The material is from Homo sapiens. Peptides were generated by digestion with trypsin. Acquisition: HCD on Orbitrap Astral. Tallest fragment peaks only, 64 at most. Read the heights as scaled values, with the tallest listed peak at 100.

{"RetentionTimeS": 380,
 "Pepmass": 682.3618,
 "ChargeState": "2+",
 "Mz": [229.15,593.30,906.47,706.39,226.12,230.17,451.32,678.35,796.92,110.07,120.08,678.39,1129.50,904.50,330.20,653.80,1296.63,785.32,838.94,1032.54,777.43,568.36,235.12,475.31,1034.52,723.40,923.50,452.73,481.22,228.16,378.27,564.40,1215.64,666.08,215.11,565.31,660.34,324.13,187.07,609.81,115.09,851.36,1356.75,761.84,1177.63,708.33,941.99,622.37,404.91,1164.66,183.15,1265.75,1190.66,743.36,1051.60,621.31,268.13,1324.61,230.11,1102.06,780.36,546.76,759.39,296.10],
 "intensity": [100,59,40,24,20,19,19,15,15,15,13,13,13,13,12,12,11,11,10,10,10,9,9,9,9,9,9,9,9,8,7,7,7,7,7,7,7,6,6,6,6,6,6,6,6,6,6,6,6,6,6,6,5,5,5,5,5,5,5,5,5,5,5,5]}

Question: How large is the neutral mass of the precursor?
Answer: Take the m/z, subtract 1.00728, multiply what remains by 2, and you get 1362.709 Da.

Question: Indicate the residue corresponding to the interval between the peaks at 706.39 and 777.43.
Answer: Between the peaks lies a gap of 71.04, matching alanine (A), for which the residue mass is 71.04.

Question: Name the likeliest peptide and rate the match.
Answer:
* [+304.2071]-C[+57.0215]GAIAEQTPI (confidence 99%)

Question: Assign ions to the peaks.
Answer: 229.15 = y2, 330.20 = y3, 565.31 = a3, 593.30 = b3, 706.39 = b4, 777.43 = b5, 906.47 = b6, 1034.52 = b7

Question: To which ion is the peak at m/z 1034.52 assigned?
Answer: That peak, m/z 1034.52, is b7: the first 7 residues (CGAIAEQ), charge 1+.